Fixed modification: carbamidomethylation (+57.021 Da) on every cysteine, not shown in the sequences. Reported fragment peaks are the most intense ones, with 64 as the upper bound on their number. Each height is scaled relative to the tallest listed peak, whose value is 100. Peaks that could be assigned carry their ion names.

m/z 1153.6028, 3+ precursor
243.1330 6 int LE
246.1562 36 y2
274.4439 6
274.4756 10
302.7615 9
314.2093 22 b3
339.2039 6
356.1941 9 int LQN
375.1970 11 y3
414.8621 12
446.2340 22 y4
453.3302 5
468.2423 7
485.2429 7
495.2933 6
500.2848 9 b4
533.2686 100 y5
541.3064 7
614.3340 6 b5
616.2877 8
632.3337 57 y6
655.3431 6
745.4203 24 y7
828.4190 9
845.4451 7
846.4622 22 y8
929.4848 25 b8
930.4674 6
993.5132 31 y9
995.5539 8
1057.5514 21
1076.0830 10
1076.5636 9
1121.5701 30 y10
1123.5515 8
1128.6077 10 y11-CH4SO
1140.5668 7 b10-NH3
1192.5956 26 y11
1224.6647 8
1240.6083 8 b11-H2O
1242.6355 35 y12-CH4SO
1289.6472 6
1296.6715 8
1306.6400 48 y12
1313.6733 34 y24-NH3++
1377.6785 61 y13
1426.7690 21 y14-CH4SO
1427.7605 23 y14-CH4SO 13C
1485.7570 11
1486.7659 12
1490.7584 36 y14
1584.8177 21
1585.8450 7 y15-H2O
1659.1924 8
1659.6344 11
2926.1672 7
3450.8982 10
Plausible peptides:
1. SLIWNSDLVETLELQNLLANAQM[+15.9949]TIVSAEAR (prob. 99%)
Modified residues: oxidation on M23 | Precursor error: +3.0 ppm | Explained intensity: 73% | Cleavages seen: 17 of 30 | Protein: Succinate dehydrogenase [ubiquinone] flavoprotein subunit, mitochondrial (SdhA, Q94523) | Location: 553-583 | Taxon: Drosophila melanogaster | Precursor neutral mass: 3457.787 Da

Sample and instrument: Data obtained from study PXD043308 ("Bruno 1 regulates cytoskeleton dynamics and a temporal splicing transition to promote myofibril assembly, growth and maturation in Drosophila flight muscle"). Origin (species): Drosophila melanogaster. Experimental condition: material: flight muscle. Proteolysis was carried out with trypsin. Spectra from Q Exactive HF, fragmentation method HCD.